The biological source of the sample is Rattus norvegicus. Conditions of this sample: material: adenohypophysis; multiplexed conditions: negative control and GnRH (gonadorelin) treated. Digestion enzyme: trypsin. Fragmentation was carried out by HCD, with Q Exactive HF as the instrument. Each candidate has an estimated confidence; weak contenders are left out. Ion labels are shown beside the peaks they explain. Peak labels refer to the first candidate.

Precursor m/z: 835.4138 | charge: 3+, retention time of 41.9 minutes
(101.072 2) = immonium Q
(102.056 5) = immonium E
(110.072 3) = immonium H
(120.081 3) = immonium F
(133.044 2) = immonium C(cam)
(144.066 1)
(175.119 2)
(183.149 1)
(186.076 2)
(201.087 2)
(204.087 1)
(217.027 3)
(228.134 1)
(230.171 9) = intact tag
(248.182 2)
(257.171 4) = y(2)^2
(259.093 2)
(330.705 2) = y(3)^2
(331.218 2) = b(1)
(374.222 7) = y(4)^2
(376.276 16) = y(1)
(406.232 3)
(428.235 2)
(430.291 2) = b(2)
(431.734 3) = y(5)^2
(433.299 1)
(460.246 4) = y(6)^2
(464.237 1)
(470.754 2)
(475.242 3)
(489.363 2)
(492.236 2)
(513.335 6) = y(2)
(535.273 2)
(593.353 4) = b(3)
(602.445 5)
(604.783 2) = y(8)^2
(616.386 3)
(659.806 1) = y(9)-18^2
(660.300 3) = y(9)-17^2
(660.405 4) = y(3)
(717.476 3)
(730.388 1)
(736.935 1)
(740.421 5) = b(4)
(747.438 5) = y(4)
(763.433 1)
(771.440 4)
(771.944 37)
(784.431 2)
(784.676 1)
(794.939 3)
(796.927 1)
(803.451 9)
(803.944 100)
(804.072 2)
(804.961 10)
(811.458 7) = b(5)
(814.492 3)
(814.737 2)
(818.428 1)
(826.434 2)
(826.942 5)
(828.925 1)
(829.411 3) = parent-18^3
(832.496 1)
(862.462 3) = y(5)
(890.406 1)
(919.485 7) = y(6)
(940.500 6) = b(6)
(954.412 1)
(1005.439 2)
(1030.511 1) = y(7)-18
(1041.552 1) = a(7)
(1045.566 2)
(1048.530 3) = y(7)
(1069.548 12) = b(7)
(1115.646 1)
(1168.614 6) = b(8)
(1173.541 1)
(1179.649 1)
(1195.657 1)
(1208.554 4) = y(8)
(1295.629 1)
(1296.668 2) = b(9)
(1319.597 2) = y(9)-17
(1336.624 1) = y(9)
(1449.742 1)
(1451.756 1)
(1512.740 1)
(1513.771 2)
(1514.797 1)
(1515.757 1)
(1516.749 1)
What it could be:
1. [TMT6plex]-TVYFAEEVQC[Carbamidomethyl]EGN[Deamidated]SFHK[TMT6plex] | confident, 99%
Formula: C106[13C]8H168N24[15N]2O35S
Theoretical neutral mass: 2503.2095 Da
Precursor error: +4.0 ppm
Backbone bonds with an ion: 16 of 16